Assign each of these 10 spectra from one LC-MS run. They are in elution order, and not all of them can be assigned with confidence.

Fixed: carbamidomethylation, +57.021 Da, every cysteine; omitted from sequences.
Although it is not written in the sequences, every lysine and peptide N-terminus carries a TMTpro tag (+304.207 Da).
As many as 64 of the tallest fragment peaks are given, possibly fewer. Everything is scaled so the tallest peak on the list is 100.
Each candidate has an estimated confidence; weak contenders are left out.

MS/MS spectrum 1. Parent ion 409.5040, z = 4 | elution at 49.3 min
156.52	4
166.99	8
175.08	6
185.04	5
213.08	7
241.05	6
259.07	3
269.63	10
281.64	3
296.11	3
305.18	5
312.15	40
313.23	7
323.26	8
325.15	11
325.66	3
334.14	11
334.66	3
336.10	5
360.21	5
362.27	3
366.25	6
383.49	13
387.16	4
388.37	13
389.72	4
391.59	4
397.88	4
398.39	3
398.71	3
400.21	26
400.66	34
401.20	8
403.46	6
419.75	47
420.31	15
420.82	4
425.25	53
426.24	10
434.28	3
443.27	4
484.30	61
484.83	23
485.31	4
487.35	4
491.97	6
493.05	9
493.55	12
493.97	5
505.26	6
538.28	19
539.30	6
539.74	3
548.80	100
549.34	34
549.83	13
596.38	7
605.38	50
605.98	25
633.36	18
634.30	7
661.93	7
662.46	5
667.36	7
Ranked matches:
#1 TKEELLHR with an M+1 precursor	99%
Ions assigned:
175.08,y1
269.63,y4 2+
312.15,y2
334.14,y5 2+
419.75,b2 2+
425.25,y3
426.24,y3 isotope
484.30,b3 2+
538.28,y4
539.30,y4 isotope
548.80,b4 2+
605.38,b5 2+
667.36,y5

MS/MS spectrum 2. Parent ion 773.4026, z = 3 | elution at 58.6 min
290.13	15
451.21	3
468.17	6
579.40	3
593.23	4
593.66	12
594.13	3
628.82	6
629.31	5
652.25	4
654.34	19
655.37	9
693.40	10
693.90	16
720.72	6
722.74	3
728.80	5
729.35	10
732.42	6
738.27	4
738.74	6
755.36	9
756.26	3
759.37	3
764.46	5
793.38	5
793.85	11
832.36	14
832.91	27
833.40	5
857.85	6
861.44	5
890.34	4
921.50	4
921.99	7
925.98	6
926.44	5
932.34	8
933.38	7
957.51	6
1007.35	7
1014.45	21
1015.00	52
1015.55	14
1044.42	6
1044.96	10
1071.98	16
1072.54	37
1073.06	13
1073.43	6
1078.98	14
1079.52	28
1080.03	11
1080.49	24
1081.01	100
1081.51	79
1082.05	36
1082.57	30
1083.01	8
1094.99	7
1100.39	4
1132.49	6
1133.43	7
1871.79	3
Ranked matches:
#1 YADKVAEAEQQADDR with an M+1 precursor	99%
Ions assigned:
290.13,y2
468.17,b1
593.66,b5 2+ or y13 3+
628.82,b6 2+
654.34,b3
655.37,b3 isotope
693.40,b7 2+
729.35,b8 2+
732.42,y6
793.85,b9 2+
832.91,y12 2+
861.44,y7
890.34,y13 2+
921.50,b11 2+
932.34,y8
1015.00,b13 2+
1044.42,y9-NH3
1072.54,b14 2+
1132.49,y10

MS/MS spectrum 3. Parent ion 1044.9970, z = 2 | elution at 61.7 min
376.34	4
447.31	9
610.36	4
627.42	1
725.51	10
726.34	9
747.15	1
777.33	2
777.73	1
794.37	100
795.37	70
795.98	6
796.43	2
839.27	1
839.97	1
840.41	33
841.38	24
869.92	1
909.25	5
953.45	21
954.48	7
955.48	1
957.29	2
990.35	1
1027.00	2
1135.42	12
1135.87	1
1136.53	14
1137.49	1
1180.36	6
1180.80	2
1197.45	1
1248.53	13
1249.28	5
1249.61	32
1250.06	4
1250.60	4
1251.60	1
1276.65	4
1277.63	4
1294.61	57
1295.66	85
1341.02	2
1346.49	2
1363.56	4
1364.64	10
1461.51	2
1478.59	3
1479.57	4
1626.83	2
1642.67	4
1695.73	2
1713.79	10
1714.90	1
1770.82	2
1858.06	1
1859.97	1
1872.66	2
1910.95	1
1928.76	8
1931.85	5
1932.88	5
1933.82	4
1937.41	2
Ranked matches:
#1 AAYDDLPEDPYASGSGR with an M+1 precursor	99%
Ions assigned:
376.34,b1
447.31,b2
610.36,b3
725.51,b4
777.33,y8-NH3
794.37,y8
840.41,b5
953.45,b6
954.48,b6 isotope
1135.42,y11
1248.53,y12
1276.65,b9-H2O
1277.63,b9-NH3
1294.61,b9
1363.56,y13
1478.59,y14
1479.57,y14 isotope

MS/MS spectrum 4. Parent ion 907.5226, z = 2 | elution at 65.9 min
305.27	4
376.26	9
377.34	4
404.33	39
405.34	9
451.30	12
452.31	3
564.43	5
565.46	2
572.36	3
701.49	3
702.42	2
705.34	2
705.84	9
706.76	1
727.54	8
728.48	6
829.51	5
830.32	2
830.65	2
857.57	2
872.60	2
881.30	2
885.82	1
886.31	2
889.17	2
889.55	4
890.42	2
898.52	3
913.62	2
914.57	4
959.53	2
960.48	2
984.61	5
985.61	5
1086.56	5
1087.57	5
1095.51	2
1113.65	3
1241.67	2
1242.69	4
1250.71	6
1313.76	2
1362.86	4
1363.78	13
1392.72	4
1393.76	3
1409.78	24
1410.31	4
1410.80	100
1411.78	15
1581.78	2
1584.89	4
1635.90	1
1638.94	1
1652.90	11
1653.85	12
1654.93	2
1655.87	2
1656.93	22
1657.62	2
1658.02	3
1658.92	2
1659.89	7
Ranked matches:
#1 VPAEQAGEYIK with an M+1 precursor	75%
#2 VPAEQ[Deamidated]AGEYIK	20%
Ions assigned (best match):
376.26,a1
404.33,b1
405.34,b1 isotope
451.30,y1
452.31,y1 isotope
564.43,y2
565.46,y2 isotope
572.36,b3
701.49,b4
705.84,y10 2+
727.54,y3
829.51,b5
830.32,b5 isotope
872.60,a6
913.62,y5
984.61,y6
1086.56,b8
1362.86,b10
1392.72,y10-NH3
1393.76,y10-NH3 isotope
1409.78,y10

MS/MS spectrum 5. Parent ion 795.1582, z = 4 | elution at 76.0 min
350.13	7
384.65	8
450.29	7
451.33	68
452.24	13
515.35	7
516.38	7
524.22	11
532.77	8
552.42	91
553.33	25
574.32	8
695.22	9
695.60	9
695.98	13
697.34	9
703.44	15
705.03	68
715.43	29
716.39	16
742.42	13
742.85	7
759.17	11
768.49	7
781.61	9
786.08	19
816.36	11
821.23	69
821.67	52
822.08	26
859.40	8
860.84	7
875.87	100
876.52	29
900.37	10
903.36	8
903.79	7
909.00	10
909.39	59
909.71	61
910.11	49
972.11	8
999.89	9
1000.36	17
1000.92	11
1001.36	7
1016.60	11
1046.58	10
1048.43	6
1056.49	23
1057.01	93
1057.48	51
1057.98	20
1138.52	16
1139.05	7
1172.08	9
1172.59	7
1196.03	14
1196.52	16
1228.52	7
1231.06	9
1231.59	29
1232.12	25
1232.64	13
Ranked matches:
#1 GQNVLTEGGDEEALSHGIYDAYTK with an M+2 precursor	90%
#2 GQN[Deamidated]VLTEGGDEEALSHGIYDAYTK with an M+1 precursor	5%
Ions assigned (best match):
451.33,y1
452.24,y1 isotope
532.77,y6 2+
552.42,y2
553.33,y2 isotope
697.34,y3-H2O
703.44,b4
715.43,y3
716.39,y3 isotope
768.49,y4-H2O
816.36,b5
821.67,y12 2+
859.40,b14 2+
1046.58,b7
1057.01,b18 2+
1138.52,b19 2+
1196.03,b20 2+
1231.59,b21 2+

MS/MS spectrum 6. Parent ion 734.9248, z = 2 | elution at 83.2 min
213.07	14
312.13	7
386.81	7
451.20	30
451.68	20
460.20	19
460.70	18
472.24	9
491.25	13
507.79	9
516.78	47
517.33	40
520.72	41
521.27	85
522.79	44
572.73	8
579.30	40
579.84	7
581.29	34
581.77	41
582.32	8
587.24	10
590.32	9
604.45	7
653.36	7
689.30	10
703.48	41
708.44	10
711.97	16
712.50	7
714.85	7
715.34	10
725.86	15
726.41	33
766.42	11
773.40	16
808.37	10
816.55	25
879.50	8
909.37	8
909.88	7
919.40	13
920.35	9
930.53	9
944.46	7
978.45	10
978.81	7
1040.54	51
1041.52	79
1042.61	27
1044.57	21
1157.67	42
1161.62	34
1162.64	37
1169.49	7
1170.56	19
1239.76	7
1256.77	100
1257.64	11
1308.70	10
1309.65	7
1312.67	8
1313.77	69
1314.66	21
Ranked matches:
#1 ADIVLNNLVGH	99%
Ions assigned:
213.07,y2
312.13,y3
491.25,b2
604.45,b3
653.36,y6
703.48,b4
726.41,precursor-H2O 2+
766.42,y7
816.55,b5
930.53,b6
978.45,y9
1044.57,b7
1157.67,b8
1239.76,b9-NH3
1256.77,b9
1257.64,b9 isotope
1313.77,b10
1314.66,b10 isotope

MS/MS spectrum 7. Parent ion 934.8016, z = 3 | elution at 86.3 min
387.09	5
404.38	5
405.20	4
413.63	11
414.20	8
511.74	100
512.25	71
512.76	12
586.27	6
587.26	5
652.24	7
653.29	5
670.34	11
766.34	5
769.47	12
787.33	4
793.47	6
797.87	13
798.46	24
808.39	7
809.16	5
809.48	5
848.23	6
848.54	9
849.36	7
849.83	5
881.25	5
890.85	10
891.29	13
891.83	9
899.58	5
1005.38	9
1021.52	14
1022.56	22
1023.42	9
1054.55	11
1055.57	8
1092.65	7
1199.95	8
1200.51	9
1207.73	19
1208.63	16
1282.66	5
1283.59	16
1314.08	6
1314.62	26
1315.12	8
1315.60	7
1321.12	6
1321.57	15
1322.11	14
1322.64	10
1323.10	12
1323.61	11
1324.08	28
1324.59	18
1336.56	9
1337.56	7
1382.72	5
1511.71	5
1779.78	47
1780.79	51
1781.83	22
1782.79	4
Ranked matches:
#1 VFEILDADEQEADPVPGERPDR with an M+1 precursor	55%
#2 VFEILDADEQ[Deamidated]EADPVPGERPDR	45%
Ions assigned (best match):
387.09,y3
404.38,b1
413.63,y7 2+
511.74,y9 2+
670.34,y18 3+
793.47,b4
797.87,y14 2+ or b11 2+
808.39,y7-H2O
891.29,y16 2+
1005.38,y18 2+ or y9-NH3
1021.52,b6
1022.56,y9
1023.42,y9 isotope
1092.65,b7
1207.73,b8
1314.62,b21 2+
1336.56,b9
1779.78,b13

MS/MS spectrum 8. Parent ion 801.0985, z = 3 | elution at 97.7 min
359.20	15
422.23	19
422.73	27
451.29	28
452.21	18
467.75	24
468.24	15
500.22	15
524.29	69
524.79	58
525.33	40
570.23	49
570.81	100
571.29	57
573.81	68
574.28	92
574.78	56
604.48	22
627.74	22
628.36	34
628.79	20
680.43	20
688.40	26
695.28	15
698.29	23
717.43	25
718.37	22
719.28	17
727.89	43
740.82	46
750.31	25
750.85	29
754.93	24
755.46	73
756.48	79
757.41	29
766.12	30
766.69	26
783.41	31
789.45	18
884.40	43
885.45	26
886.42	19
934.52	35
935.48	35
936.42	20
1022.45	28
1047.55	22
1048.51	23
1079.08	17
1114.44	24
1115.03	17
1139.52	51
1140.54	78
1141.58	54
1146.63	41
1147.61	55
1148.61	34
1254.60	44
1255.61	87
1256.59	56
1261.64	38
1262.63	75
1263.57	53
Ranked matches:
#1 ADLLCGLVDPSAEPDALLAR with an M+1 precursor	90%
Ions assigned:
359.20,y3
467.75,b6 2+
570.23,y11 2+
604.48,b3
627.74,y12 2+
717.43,b4
755.46,y7
884.40,y8
885.45,y8 isotope
934.52,b6
1047.55,b7
1139.52,y11
1146.63,b8
1254.60,y12
1261.64,b9

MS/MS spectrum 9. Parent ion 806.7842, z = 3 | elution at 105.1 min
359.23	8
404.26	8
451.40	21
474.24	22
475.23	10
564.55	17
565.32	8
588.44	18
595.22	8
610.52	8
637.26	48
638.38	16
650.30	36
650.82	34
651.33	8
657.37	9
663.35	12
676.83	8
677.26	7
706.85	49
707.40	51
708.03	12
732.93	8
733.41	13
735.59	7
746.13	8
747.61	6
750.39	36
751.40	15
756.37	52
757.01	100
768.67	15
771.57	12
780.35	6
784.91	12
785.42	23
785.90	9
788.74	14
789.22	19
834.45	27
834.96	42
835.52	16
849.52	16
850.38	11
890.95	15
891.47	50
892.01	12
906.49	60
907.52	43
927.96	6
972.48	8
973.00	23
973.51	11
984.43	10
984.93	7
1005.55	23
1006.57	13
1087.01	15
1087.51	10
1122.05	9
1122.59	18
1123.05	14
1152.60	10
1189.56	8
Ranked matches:
#1 VALPDQEAGGGLVGVLYDIAR with an M+1 precursor	95%
Ions assigned:
359.23,y3
404.26,b1
474.24,y4
588.44,y11 2+ or b3
637.26,y5
638.38,y5 isotope
650.30,b11 2+
706.85,b12 2+
733.41,y6-NH3
747.61,b13-H2O 2+
750.39,y6
751.40,y6 isotope
756.37,b13 2+
785.42,b14 2+
834.96,b15 2+
849.52,y7
891.47,b16 2+
906.49,y8
907.52,y8 isotope
973.00,b17 2+
1005.55,y9
1006.57,y9 isotope
1122.59,b20 2+

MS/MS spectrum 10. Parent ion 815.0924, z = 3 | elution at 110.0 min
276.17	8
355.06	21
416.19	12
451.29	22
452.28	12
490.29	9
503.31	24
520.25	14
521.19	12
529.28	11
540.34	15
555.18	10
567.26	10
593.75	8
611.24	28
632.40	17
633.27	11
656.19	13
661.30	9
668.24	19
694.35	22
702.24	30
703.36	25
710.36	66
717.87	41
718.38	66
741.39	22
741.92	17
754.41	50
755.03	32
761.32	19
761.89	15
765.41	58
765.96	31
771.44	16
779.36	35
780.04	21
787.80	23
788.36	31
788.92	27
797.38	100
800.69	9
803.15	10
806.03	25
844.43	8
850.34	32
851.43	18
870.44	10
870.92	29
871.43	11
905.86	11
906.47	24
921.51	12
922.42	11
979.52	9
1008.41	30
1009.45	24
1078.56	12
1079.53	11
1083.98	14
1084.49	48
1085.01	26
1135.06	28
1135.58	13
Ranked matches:
#1 NTLNTMVDQLSAFAEQVTR with an M+1 precursor	55%
#2 NTINTMVDQLSAFAEQVTR with an M+1 precursor	30%
Ions assigned (best match):
276.17,y2
503.31,y4
520.25,b2
632.40,y5
661.30,b9 2+
718.38,b10 2+
761.32,b11 2+
797.38,b12 2+
850.34,y7
851.43,y7 isotope
870.44,b13 2+
905.86,b14 2+ or y16 2+
921.51,y8
979.52,b6
1008.41,y9
1009.45,y9 isotope
1078.56,b7
1084.49,b17 2+

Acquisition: Species: Streptomyces formicae. Recorded for this sample: material: whole-cell biomass; medium: SFM agar; time: 5 days growth. Cleavage enzyme: trypsin. Setup: Orbitrap Eclipse, CID. Fragment masses are of low resolution, good to about 0.5 m/z.